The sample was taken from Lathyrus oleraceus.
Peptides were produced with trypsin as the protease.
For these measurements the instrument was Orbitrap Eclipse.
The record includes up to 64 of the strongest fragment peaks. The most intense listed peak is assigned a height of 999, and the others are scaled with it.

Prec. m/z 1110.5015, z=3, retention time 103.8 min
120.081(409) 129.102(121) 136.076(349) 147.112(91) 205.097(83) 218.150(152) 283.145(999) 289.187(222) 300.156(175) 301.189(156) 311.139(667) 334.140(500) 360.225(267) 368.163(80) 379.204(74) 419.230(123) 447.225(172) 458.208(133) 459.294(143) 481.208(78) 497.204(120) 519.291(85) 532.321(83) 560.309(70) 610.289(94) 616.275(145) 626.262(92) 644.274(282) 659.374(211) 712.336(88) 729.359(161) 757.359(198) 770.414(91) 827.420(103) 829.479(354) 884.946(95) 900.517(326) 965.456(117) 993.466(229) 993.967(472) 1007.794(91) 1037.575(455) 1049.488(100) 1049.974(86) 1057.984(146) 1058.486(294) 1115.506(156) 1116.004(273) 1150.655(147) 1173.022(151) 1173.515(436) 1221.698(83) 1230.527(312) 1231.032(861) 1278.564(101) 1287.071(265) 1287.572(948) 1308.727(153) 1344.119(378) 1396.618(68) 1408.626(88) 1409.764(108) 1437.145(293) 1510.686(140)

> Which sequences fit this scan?
FYFGEILDDDEGC(+57.02)DDETSALHAGIAEVAAAK (99%)

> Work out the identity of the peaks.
{"F immonium": 120.081, "y1-H2O": 129.102, "Y immonium": 136.076, "y1": 147.112, "internal FG": 205.097, "y2": 218.150, "a2": 283.145, "y3": 289.187, "internal GEI": 300.156, "b2": 311.139, "internal FGE": 334.140, "y4": 360.225, "internal YFG": 368.163, "internal FGEI": 447.225, "b3": 458.208, "y5": 459.294, "internal YFGE": 497.204, "y11^2": 519.291, "a5": 616.275, "b5-H2O": 626.262, "b5": 644.274, "y7": 659.374, "a6": 729.359, "b6": 757.359, "y17^2": 827.420, "y9": 829.479, "y18^2": 884.946, "y10": 900.517, "y20^2": 993.466, "y20^2 iso1": 993.967, "y11": 1037.575, "y21^2": 1057.984, "y21^2 iso1": 1058.486, "y22^2": 1115.506, "y22^2 iso1": 1116.004, "y12": 1150.655, "y23^2": 1173.022, "y13": 1221.698, "y24^2": 1230.527, "y24^2 iso1": 1231.032, "y25-NH3^2": 1278.564, "y25^2": 1287.071, "y14": 1308.727, "y15": 1409.764}

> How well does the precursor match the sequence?
m/z (calc) = 1110.4979; error = +3.3 ppm.

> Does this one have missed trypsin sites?
Zero.

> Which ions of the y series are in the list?
y1, y2, y3, y4, y5, y7, y9, y10, y11, y12, y13, y14, y15, y17, y18, y20, y21, y22, y23, y24 and y25.

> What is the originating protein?
Protein TIC 100 (KIW84_057159, A0A9D4X3G5, Pisum sativum), residues 348 to 378.